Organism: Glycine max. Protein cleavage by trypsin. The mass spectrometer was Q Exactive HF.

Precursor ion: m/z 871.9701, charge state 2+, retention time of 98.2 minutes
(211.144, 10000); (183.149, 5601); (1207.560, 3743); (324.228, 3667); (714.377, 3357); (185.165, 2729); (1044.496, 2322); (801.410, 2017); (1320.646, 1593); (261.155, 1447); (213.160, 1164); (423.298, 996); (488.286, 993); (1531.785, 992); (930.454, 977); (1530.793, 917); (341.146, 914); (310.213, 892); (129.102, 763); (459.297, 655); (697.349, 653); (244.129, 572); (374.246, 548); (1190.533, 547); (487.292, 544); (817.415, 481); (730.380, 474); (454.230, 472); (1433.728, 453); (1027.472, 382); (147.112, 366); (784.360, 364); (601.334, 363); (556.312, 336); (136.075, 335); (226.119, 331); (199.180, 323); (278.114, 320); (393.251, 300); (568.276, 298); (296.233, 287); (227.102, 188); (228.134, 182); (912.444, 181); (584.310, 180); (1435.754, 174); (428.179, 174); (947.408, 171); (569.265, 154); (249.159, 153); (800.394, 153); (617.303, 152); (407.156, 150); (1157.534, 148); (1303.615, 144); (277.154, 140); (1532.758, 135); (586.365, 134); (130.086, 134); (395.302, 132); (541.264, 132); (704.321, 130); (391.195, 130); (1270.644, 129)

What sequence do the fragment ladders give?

A neutral mass of 1741.926 Da follows from the precursor at m/z 871.9701 with charge 2+.

y series, C-terminal end first, starting from the mass of water plus a proton (19.018):
y1 147.112: +128.094 = K
y2 261.155: +114.043 = N
y4 488.286: +227.131 = maybe A + R, or L/I + N, or Q + V; order not shown
y6 714.377: +226.091 = maybe E + P; order not shown
y7 801.410: +87.033 = S
y8 930.454: +129.044 = E
y9 1044.496: +114.042 = N
y10 1207.560: +163.064 = Y
y11 1320.646: +113.086 = L/I
y12 1433.728: +113.082 = L/I
y13 1530.793: +97.065 = P
Step from the final y ion to the whole peptide (MH+): 212.14 = maybe L/I + V; order not shown

Beginning at a proton (1.007), read the b ions from the N-terminus:
b2 213.160: +212.153 = maybe L/I + V; order not shown
b3 310.213: +97.053 = P
b4 423.298: +113.085 = L/I

These steps get as far as [gap 212.153]PLLYNES[gap 226.091][gap 227.131]NK, leaving the gaps open. Mass does not tell L from I, so L stands for either.

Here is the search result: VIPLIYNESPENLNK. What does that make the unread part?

212.153 = VI (calculated 212.152)
226.091 = PE (calculated 226.095)
227.131 = NL (calculated 227.127)
Total: 1741.925 Da calculated, 1741.926 Da from the precursor.

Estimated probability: 99%
Peak labels: 147.112 [y(1)+ +K], 261.155 [y(2)+ +N], 488.286 [y(4)+ +NL], 714.377 [y(6)+ +PE], 801.410 [y(7)+ +S], 930.454 [y(8)+ +E], 1044.496 [y(9)+ +N], 1207.560 [y(10)+ +Y], 1320.646 [y(11)+ +I], 1433.728 [y(12)+ +L], 1530.793 [y(13)+ +P], 213.160 [b(2)+ +VI], 310.213 [b(3)+ +P], 423.298 [b(4)+ +L], 129.102 [y(1)-H2O+], 130.086 [y(1)-NH3+], 244.129 [y(2)-NH3+], 697.349 [y(6)-NH3+], 912.444 [y(8)-H2O+], 1027.472 [y(9)-NH3+], 1190.533 [y(10)-NH3+], 1303.615 [y(11)-NH3+], 185.165 [a(2)+], 395.302 [a(4)+], 183.149 [IP-CO internal], 211.144 [IP internal], 227.102 [PE internal], 228.134 [NL internal], 249.159 [IY-CO internal], 277.154 [IY internal], 278.114 [YN internal], 324.228 [IPL internal], 341.146 [PEN internal], 391.195 [IYN internal], 407.156 [YNE internal], 428.179 [NESP internal], 454.230 [PENL internal], 487.292 [PLIY internal], 568.276 [PENLN internal], 601.334 [PLIYN internal], 730.380 [PLIYNE internal], 136.075 [immonium Y], 1531.785 [y(13)+ isotope]